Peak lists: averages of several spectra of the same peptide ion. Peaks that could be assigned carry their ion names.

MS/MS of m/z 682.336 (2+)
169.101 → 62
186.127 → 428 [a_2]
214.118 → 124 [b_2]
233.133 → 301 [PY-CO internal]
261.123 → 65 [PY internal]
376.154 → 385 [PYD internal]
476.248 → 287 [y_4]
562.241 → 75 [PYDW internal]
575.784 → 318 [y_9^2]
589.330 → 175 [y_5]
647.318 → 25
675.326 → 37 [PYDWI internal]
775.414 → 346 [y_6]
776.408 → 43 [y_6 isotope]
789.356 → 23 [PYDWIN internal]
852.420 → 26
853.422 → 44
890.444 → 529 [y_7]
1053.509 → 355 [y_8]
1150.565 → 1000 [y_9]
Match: NVPYDWINSQK
Confidence in the match: confident
Formula: C62H90N16O19
Explained intensity: 97%
Bonds covered: 6 of 10

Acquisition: This sample is of Zea mays origin. These are CID spectra.